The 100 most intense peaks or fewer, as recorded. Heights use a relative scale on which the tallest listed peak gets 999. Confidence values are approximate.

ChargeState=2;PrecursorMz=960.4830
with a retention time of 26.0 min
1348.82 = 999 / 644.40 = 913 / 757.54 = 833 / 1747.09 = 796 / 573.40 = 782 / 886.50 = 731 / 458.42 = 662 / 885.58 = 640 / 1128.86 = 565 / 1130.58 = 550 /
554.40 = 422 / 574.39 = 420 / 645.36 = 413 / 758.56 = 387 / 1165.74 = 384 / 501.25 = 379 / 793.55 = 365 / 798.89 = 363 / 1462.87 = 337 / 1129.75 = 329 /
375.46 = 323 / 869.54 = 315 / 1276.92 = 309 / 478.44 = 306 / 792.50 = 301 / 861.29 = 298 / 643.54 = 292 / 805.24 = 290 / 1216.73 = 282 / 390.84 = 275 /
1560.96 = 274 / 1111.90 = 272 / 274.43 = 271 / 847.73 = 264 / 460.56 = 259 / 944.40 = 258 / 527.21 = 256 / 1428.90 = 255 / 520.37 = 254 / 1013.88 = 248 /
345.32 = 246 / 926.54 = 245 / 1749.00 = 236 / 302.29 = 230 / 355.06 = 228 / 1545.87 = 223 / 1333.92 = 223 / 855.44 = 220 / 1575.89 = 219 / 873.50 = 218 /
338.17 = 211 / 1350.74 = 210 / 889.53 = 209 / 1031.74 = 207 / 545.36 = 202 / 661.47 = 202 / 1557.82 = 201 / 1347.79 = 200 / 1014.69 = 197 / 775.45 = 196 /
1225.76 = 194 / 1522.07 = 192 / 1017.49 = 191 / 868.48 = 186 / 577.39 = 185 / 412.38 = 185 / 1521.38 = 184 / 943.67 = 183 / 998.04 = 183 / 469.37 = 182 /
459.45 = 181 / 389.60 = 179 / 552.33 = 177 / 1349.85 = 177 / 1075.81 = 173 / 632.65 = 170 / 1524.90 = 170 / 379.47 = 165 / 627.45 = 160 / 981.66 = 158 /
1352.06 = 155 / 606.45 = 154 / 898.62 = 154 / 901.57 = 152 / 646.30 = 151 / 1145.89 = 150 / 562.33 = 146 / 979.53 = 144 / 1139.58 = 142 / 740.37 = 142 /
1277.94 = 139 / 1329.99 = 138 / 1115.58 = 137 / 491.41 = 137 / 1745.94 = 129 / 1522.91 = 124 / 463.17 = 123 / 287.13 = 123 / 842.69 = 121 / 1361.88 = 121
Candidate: AISQGDGYDQQLADLAVR, probability 0.90
Mods: none; Chemical formula: C81H130N24O30; Cleavages seen: 10 of 17; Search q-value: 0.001; From protein: Transaldolase (tal2, A0ABM5R7T3); Position in protein: 52-69; Organism: Streptomyces lividans
Interpreted peaks: 274.43 y(2), 345.32 y(3), 458.42 y(4), 459.45 y(4) iso1, 554.40 b(6)-H2O, 573.40 y(5), 627.45 y(6)-NH3, 644.40 y(6), 645.36 y(6) iso1, 757.54 y(7), 758.56 y(7) iso1, 775.45 b(8)-NH3, 792.50 b(8), 885.58 y(8), 889.53 b(9)-H2O, 1017.49 b(10)-H2O, 1128.86 y(10), 1129.75 y(10) iso1, 1347.79 b(13), 1348.82 y(12), 1349.85 y(12) iso1, 1462.87 b(14), 1557.82 b(15)-H2O, 1575.89 b(15), 1745.94 b(17)

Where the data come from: Species of origin: Streptomyces lividans TK24. Recorded for this sample: strain: TK24; material: culture supernatant (secretome); medium: minimal medium; time: late-log exponential phase; method: in-solution digestion. Proteins were digested with trypsin. The experiment used CID for fragmentation. Fragments were measured at unit resolution, so match them within 0.5 m/z.